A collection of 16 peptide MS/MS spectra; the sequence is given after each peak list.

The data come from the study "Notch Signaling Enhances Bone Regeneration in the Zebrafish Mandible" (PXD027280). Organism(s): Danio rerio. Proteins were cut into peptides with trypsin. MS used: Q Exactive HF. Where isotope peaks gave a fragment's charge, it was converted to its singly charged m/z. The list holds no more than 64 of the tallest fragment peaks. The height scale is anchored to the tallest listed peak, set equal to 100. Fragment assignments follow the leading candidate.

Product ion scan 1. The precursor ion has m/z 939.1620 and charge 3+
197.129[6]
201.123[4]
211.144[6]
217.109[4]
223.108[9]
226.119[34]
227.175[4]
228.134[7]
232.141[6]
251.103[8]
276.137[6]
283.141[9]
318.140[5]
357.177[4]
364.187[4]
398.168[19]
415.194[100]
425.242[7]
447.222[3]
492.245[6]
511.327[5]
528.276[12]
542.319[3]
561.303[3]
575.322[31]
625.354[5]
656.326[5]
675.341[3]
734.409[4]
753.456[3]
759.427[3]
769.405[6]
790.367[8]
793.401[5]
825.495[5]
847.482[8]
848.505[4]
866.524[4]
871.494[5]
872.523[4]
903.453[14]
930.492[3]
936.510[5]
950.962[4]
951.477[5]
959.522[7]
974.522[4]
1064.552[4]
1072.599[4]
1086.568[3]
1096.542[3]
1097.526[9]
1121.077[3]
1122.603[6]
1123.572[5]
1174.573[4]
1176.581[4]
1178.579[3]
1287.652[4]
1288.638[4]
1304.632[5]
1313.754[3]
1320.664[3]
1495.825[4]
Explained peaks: 575.322 (y_5); 769.405 (b_7); 1122.603 (y_9); 276.137 (y_2-18); 936.510 (y_8); 656.326 (b_6); 511.327 (y_5-64); 201.123 (a_2); 872.523 (y_8-64); 357.177 (b_3); 1495.825 (y_12); 1320.664 (b_11)
Peptide matches: {"VEQADLIIFQYPLYWFTIPAIM[Oxidation]K": 0.90}
Calculated monoisotopic mass: 2814.4706 Da
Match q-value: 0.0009
Protein's organism: Danio rerio
Precursor neutral mass: 2814.464 Da

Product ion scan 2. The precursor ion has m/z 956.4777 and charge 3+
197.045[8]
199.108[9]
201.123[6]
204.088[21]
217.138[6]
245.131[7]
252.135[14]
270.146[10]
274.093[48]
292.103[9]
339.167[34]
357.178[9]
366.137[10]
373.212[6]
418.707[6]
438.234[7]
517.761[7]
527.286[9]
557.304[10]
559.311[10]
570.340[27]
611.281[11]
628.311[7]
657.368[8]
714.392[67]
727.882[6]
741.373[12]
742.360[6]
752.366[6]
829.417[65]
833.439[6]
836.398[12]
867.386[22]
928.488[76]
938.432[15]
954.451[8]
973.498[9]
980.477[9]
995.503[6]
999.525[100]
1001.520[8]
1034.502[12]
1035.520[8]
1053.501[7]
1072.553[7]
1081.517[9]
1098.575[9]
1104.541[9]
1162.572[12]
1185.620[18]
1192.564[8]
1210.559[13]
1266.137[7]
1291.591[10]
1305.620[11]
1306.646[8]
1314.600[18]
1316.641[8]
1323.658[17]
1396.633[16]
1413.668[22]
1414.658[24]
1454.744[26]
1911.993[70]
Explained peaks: 999.525 (y_10); 928.488 (y_9); 714.392 (y_7); 829.417 (y_8); 570.340 (y_5); 1413.668 (b_12); 1185.620 (y_12); 1314.600 (b_11); 1396.633 (b_12-17); 252.135 (internal-PTA-18); 611.281 (b_5-17); 270.146 (internal-PTA); 199.108 (internal-PT); 357.178 (internal-PTAS); 527.286 (internal-PTASVA); 657.368 (y_6); 628.311 (b_5); 727.882 (y_15^2)
Peptide matches: {"VDLWNLNNDTEVPTASVAVDGSPALNR": 0.90}
Calculated monoisotopic mass: 2866.4097 Da
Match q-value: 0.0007
Protein's organism: Danio rerio
Precursor neutral mass: 2866.411 Da

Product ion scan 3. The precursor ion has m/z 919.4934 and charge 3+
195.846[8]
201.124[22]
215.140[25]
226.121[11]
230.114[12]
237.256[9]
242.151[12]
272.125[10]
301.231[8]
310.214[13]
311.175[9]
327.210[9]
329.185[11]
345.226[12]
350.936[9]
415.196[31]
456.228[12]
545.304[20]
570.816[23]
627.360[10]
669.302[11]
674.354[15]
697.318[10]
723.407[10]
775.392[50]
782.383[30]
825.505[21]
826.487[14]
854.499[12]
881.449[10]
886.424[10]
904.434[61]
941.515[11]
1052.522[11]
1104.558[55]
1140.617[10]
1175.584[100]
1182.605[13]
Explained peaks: 1175.584 (y_11); 904.434 (y_8); 1104.558 (y_10); 775.392 (y_7); 215.140 (b_2); 201.124 (internal-LS); 545.304 (y_5); 674.354 (y_6); 310.214 (b_3-18); 854.499 (b_8); 242.151 (internal-QL); 345.226 (y_3); 941.515 (b_9); 1140.617 (b_11); 886.424 (y_8-18); 627.360 (b_6); 723.407 (b_7-18)
Peptide matches: {"LTLVEANLSQALSQLASLETEAEGLR": 0.90}
Calculated monoisotopic mass: 2755.4604 Da
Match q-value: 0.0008
Protein's organism: Danio rerio
Precursor neutral mass: 2755.458 Da

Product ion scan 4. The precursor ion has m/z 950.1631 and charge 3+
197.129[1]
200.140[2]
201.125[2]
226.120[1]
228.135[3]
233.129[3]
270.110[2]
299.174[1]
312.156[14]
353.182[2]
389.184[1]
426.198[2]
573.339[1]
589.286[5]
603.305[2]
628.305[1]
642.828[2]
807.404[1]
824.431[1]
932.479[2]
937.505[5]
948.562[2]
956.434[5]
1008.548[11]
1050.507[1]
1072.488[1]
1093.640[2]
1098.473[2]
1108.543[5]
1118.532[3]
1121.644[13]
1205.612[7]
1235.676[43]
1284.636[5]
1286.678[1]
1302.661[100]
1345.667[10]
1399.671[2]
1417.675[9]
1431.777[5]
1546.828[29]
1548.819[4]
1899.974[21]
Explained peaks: 1302.661 (y_12); 1235.676 (b_12); 1546.828 (b_15); 312.156 (internal-PVD); 1121.644 (b_11); 1008.548 (b_10); 1417.675 (y_13); 1205.612 (y_11); 1431.777 (b_14); 937.505 (b_9); 1108.543 (y_10); 1284.636 (y_12-18); 228.135 (internal-LN); 353.182 (internal-PPGT); 426.198 (internal-NPVD); 603.305 (y_11^2); 642.828 (y_12-18^2); 932.479 (y_8-18); 270.110 (b_3-18); 201.125 (internal-VT); 200.140 (internal-LN-28); 1093.640 (a_11); 1399.671 (y_13-18); 824.431 (b_8); 197.129 (internal-PV); 807.404 (y_15^2); 299.174 (internal-ALN); 628.305 (b_6)
Peptide matches: {"ASEPSRPVLALNPVDPPGTPEVYDVTK": 0.90}
Calculated monoisotopic mass: 2847.4654 Da
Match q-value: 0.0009
Protein's organism: Danio rerio
Precursor neutral mass: 2847.467 Da

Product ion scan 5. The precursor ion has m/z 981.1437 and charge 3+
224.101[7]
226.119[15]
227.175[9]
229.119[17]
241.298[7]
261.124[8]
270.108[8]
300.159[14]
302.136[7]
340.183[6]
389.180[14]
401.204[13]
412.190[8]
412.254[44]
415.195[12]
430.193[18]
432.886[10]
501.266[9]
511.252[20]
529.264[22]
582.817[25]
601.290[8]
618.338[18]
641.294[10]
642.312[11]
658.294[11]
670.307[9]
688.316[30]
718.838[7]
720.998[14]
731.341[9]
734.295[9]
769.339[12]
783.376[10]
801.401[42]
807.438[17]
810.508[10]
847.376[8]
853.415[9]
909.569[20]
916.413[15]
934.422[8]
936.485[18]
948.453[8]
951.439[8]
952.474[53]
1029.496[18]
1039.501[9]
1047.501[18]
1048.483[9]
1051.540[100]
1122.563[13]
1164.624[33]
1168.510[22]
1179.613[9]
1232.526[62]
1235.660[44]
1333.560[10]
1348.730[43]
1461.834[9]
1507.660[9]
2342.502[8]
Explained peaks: 1051.540 (b_10); 1232.526 (y_10); 952.474 (b_9); 1235.660 (b_12); 1348.730 (b_13); 1164.624 (b_11); 582.817 (b_11^2); 1168.510 (y_10-64); 618.338 (b_12^2); 641.294 (y_5); 1333.560 (y_11); 1461.834 (b_14); 853.415 (b_8)
Peptide matches: {"ALSSHLEDVVLALLM[Oxidation]TPSEYDAFEM[Oxidation]K": 0.90}
Calculated monoisotopic mass: 2940.4137 Da
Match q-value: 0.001
Protein's organism: Danio rerio
Precursor neutral mass: 2940.409 Da

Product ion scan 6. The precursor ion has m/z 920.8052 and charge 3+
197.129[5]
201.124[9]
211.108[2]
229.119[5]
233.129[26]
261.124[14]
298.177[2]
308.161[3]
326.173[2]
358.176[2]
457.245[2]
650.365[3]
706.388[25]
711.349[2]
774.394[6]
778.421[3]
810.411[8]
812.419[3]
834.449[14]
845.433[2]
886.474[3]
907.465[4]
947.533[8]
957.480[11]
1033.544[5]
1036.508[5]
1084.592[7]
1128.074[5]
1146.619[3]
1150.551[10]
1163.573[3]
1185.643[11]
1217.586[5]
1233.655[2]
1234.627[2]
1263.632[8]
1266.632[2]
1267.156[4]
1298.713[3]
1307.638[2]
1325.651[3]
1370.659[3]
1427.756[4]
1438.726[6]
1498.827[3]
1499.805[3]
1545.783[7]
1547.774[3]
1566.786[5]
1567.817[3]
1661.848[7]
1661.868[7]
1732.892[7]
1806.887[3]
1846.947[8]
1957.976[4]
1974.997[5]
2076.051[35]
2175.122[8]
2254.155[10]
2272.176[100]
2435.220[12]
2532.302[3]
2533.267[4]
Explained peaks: 2272.176 (y_20); 2076.051 (y_18); 233.129 (internal-PY-28); 706.388 (y_6); 261.124 (internal-PY); 834.449 (y_7); 2435.220 (y_21); 1185.643 (y_10); 2254.155 (y_20-18); 201.124 (a_2); 1846.947 (y_16); 947.533 (y_8); 2175.122 (y_19); 1084.592 (y_9); 1661.868 (y_14); 1732.892 (y_15); 1128.074 (y_20-17^2); 1974.997 (y_17); 229.119 (b_2); 197.129 (internal-VP); 1957.976 (y_17-17); 1427.756 (y_12); 2532.302 (y_22); 308.161 (b_3-18); 812.419 (y_21^3); 1298.713 (y_11); 298.177 (a_3); 457.245 (internal-VPYP); 1266.632 (y_22^2); 211.108 (b_2-18); 326.173 (b_3); 358.176 (internal-PYP)
Peptide matches: {"EVPYPVTQNAYAEITHLQPGTLYR": 0.99}
Calculated monoisotopic mass: 2759.3919 Da
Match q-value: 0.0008
Protein's organism: Danio rerio
Precursor neutral mass: 2759.394 Da

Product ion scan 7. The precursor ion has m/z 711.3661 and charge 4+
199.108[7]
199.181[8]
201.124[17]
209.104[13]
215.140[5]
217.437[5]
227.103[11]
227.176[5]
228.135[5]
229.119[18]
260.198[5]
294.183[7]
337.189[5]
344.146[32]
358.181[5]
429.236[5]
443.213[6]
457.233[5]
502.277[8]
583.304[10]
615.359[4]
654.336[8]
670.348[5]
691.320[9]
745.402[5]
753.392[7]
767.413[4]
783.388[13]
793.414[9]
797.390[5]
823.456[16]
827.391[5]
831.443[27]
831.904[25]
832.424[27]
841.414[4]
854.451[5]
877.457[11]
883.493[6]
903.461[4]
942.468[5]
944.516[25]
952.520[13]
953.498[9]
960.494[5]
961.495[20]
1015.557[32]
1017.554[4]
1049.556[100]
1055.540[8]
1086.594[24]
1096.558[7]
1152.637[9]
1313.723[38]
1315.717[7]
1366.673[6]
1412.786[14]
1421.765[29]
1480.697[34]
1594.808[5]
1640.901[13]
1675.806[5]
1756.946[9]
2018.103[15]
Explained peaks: 1049.556 (y_9); 1480.697 (b_13); 831.904 (b_15-18^2); 823.456 (y_7); 209.104 (b_2); 583.304 (b_5); 654.336 (b_6); 1366.673 (b_12); 854.451 (b_8); 797.390 (b_14^2); 767.413 (b_7)
Peptide matches: {"AHNFLAISHPDYNISIPELSFLESK": 0.90}
Calculated monoisotopic mass: 2841.4337 Da
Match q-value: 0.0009
Protein's organism: Danio rerio
Precursor neutral mass: 2841.435 Da

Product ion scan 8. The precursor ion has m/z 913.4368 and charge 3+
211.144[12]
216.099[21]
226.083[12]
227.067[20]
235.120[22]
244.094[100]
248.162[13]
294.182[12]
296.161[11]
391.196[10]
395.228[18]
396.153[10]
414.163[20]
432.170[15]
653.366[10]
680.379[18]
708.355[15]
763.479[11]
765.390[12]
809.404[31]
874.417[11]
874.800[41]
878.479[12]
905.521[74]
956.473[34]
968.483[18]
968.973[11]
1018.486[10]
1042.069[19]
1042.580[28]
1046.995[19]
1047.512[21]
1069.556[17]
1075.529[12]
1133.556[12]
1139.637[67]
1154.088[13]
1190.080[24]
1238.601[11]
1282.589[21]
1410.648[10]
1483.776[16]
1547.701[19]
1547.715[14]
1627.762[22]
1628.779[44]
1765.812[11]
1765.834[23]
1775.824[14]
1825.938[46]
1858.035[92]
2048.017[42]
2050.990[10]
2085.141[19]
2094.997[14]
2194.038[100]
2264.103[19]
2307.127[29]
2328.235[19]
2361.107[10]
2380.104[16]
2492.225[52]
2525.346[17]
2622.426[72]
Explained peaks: 2194.038 (y_19); 2307.127 (y_20); 1282.589 (y_11); 216.099 (b_3); 414.163 (b_5-18); 1046.995 (y_18^2); 395.228 (y_3); 680.379 (y_5); 432.170 (b_5); 1547.715 (y_13); 1775.824 (y_15); 1154.088 (y_20^2); 294.182 (y_2); 1410.648 (y_12); 1018.486 (y_17^2)
Peptide matches: {"TGGSEITGFIVEHQEEGATDWVTFK": 0.99}
Calculated monoisotopic mass: 2737.2871 Da
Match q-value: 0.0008
Protein's organism: Danio rerio
Precursor neutral mass: 2737.289 Da

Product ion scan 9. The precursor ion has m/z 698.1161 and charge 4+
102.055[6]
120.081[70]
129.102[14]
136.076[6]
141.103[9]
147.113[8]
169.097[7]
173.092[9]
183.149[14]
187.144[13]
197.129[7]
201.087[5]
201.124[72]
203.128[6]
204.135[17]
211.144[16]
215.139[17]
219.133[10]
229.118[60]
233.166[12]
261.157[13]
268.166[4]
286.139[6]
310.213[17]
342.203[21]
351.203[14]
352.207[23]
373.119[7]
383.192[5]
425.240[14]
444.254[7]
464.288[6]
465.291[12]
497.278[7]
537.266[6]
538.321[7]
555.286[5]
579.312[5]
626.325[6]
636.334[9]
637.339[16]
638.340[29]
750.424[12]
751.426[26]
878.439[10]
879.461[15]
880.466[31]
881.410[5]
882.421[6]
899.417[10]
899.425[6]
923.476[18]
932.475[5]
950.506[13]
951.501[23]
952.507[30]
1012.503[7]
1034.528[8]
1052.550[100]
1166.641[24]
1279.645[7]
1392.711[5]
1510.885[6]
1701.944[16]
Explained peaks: 120.081 (immonium F); 638.340 (y_5); 751.426 (y_6); 342.203 (internal-LDL); 923.476 (y_8); 215.139 (b_2); 310.213 (b_3-18); 1701.944 (y_15); 129.102 (y_1-18); 187.144 (a_2); 1034.528 (y_9-17); 147.113 (y_1); 1279.645 (y_11); 197.129 (b_2-18); 538.321 (internal-PLVLD); 203.128 (y_3-17^2); 286.139 (internal-GDL); 102.055 (immonium E); 1392.711 (y_12)
Peptide matches: {"LTLMC[Carbamidomethyl]ETAPAPLVLDLQGDLESFKK": 0.90}
Calculated monoisotopic mass: 2788.4391 Da
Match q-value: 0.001
Protein's organism: Danio rerio
Precursor neutral mass: 2788.435 Da

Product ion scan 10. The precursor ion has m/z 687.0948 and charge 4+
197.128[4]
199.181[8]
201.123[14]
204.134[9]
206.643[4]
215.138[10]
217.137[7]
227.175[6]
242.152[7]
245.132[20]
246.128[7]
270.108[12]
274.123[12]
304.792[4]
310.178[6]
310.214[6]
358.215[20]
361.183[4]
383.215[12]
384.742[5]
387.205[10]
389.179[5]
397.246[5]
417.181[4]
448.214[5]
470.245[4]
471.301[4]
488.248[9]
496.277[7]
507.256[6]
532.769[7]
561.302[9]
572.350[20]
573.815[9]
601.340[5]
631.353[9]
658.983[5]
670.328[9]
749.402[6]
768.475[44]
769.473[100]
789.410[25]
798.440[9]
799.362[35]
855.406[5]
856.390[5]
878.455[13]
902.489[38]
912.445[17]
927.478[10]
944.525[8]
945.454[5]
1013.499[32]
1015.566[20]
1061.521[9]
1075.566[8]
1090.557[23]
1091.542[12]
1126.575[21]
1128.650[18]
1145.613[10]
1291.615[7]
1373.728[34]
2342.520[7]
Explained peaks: 799.362 (y_7); 1013.499 (y_9); 1126.575 (y_10); 912.445 (y_8); 270.108 (internal-GPD); 383.215 (y_3); 215.138 (b_2); 387.205 (internal-IC[Carbamidomethyl]L); 488.248 (b_4); 670.328 (y_6); 507.256 (y_9^2); 601.340 (b_5); 658.983 (y_17^3); 448.214 (y_8-17^2); 470.245 (b_4-18); 197.128 (b_2-18)
Peptide matches: {"TIC[Carbamidomethyl]LLLGPDFC[Carbamidomethyl]TDIITIETADHAR": 0.90}
Calculated monoisotopic mass: 2744.3513 Da
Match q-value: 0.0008
Protein's organism: Danio rerio
Precursor neutral mass: 2744.350 Da

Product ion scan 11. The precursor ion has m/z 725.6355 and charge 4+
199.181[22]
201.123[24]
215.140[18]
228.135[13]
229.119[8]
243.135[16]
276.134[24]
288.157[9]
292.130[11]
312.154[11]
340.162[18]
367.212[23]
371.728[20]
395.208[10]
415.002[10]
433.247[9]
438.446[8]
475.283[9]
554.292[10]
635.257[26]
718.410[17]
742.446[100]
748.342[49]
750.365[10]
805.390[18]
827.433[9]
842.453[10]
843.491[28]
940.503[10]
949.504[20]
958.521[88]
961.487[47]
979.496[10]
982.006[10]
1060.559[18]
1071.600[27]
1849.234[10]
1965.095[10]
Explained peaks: 742.446 (y_8); 958.521 (y_10); 748.342 (b_6); 843.491 (y_9); 1071.600 (y_11); 635.257 (b_5); 276.134 (b_2); 201.123 (y_2-17); 371.728 (y_8^2); 215.140 (internal-LE-28); 340.162 (internal-PNQ); 243.135 (internal-LE); 228.135 (internal-QV); 940.503 (y_10-18); 475.283 (y_5); 288.157 (internal-SIS); 229.119 (internal-ID)
Peptide matches: {"FQC[Carbamidomethyl]AQLPNQVLESISIIDTPGILSGAK": 0.90}
Calculated monoisotopic mass: 2898.5161 Da
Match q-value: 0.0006
Protein's organism: Danio rerio
Precursor neutral mass: 2898.513 Da

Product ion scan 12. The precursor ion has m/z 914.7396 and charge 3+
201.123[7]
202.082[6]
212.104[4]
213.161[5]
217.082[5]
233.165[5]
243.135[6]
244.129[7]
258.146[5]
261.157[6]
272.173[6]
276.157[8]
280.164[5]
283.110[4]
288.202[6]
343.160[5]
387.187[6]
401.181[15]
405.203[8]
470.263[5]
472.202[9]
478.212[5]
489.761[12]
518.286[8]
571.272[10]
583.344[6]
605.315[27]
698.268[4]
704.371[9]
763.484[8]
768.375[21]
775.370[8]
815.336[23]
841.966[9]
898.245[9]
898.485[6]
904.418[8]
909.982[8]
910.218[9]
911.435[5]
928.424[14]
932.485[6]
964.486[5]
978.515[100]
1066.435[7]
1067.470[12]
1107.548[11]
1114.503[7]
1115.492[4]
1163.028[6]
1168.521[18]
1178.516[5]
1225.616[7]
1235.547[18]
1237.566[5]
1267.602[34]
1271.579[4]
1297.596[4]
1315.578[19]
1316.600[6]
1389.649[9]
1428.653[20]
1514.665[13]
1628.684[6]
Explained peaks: 978.515 (y_8); 1267.602 (y_10); 605.315 (y_5); 815.336 (b_8); 768.375 (y_6); 1315.578 (b_12); 928.424 (b_9); 1514.665 (y_12); 489.761 (y_8^2); 1107.548 (y_9); 571.272 (internal-PSGTEV); 472.202 (internal-PSGTE); 276.157 (y_2); 518.286 (y_4); 405.203 (y_3); 1114.503 (b_10); 201.123 (internal-SL); 1628.684 (y_13); 202.082 (internal-NS); 387.187 (y_3-18); 243.135 (internal-LE); 217.082 (a_2); 258.146 (y_2-18); 343.160 (internal-PSGT); 213.161 (internal-VL); 698.268 (b_7-18)
Peptide matches: {"EDPSGTEVLWNSC[Carbamidomethyl]C[Carbamidomethyl]EPLYSLEEK": 0.99}
Calculated monoisotopic mass: 2741.1837 Da
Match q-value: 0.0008
Protein's organism: Danio rerio
Precursor neutral mass: 2741.197 Da

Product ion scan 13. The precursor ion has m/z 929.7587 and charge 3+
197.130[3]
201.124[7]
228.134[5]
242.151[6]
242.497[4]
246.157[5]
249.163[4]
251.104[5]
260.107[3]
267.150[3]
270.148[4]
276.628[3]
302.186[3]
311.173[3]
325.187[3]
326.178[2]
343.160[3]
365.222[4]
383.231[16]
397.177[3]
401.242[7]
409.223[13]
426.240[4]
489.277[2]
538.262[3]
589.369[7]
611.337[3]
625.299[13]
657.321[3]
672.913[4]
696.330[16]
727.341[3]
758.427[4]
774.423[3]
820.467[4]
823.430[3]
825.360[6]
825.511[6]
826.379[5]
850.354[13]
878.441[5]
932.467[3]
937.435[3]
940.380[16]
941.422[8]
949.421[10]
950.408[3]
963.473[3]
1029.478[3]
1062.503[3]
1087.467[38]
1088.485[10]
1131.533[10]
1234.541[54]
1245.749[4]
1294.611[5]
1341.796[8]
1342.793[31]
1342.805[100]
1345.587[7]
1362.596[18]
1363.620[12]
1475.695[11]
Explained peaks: 1234.541 (y_10); 1087.467 (y_9); 1362.596 (y_11); 696.330 (y_6); 850.354 (b_7); 625.299 (y_5); 409.223 (y_3); 1475.695 (y_12); 1131.533 (b_10-18); 949.421 (b_8); 1345.587 (y_11-17); 825.360 (y_7); 246.157 (y_2); 1062.503 (b_9); 538.262 (y_4); 260.107 (b_2)
Peptide matches: {"VC[Carbamidomethyl]C[Carbamidomethyl]TLSEVLSYLQFFDEASEYAR": 0.99}
Calculated monoisotopic mass: 2786.2568 Da
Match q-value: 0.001
Protein's organism: Danio rerio
Precursor neutral mass: 2786.254 Da

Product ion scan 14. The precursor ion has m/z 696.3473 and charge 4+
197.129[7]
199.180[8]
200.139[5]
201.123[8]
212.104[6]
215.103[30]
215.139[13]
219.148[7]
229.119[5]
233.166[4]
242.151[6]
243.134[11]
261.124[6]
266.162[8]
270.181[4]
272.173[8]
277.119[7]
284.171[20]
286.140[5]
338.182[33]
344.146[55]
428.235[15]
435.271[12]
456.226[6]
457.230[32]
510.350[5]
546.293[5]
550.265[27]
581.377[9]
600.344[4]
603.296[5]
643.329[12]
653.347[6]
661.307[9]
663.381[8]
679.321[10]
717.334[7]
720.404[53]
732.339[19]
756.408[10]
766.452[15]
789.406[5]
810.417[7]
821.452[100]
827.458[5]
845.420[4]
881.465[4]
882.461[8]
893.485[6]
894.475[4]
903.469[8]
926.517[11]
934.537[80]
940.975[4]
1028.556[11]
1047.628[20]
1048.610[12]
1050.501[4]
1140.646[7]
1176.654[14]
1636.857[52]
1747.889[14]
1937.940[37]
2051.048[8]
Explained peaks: 1636.857 (y_14); 1937.940 (y_17); 284.171 (y_2); 732.339 (b_7); 428.235 (a_5); 766.452 (y_7); 1747.889 (y_15-18); 435.271 (internal-ALIH); 1028.556 (y_9); 581.377 (y_5); 266.162 (y_2-18); 2051.048 (y_18); 810.417 (y_14-17^2); 456.226 (b_5); 212.104 (internal-GPG); 603.296 (b_6); 546.293 (y_14^3); 286.140 (internal-IGD); 940.975 (y_16^2); 845.420 (b_8)
Peptide matches: {"MGPGLFEIGDEPFNHLFDGQALIHK": 0.90}
Calculated monoisotopic mass: 2781.3585 Da
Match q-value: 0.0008
Protein's organism: Danio rerio
Precursor neutral mass: 2781.360 Da

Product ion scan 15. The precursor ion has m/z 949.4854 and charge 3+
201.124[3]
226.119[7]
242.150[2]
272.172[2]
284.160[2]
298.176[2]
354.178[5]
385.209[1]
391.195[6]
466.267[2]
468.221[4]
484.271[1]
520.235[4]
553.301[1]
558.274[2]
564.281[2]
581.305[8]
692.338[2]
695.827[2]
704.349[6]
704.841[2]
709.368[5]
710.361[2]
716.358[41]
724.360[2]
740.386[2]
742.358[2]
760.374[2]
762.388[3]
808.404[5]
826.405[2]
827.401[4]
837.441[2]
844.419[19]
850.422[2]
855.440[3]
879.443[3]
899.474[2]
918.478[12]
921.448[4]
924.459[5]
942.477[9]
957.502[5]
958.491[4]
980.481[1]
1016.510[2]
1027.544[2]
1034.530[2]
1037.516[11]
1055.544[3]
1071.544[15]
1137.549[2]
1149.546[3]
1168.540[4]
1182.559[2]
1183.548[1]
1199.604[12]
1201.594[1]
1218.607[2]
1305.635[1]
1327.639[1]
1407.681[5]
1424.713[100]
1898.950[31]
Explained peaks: 1424.713 (y_12); 716.358 (y_6); 844.419 (y_7); 1071.544 (y_9); 1199.604 (y_10); 942.477 (b_9-18); 581.305 (internal-PQQNI); 226.119 (internal-PQ); 704.349 (y_12-17^2); 391.195 (y_3); 957.502 (y_8); 354.178 (internal-PQQ); 709.368 (internal-PQQNIQ); 1407.681 (y_12-17); 468.221 (internal-PQQN); 520.235 (y_4); 201.124 (internal-LS); 855.440 (b_8-18); 762.388 (y_13^2); 742.358 (b_7-18); 760.374 (b_7); 298.176 (b_3-18); 284.160 (internal-SVP); 242.150 (internal-IQ); 826.405 (y_7-18); 385.209 (b_4-18)
Peptide matches: {"TTLSVEELSLYSVPQQNIQPVESER": 0.90}
Calculated monoisotopic mass: 2845.4345 Da
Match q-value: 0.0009
Protein's organism: Danio rerio
Precursor neutral mass: 2845.434 Da

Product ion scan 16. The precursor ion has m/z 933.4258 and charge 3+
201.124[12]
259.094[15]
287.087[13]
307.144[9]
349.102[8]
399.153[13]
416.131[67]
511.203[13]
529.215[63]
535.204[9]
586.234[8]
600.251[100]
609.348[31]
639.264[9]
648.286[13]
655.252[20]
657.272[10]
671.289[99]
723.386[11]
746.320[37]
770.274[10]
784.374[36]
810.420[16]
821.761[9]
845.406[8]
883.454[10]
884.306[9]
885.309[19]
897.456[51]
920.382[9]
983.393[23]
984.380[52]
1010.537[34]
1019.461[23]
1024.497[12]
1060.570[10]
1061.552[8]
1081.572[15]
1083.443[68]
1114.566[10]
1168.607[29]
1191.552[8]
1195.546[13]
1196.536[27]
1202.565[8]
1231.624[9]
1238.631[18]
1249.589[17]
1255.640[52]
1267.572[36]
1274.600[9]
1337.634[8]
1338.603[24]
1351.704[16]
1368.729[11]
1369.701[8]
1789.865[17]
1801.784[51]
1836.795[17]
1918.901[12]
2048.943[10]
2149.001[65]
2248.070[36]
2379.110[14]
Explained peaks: 1255.640 (y_12); 897.456 (y_8); 1010.537 (y_9); 609.348 (y_5); 1168.607 (y_11); 810.420 (y_7); 1081.572 (y_10); 201.124 (b_2); 723.386 (y_6)
Peptide matches: {"LSGC[Carbamidomethyl]M[Oxidation]VTEEGC[Carbamidomethyl]GFVSSALSSNPSHLR": 0.90}
Calculated monoisotopic mass: 2797.2470 Da
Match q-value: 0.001
Protein's organism: Danio rerio
Precursor neutral mass: 2797.256 Da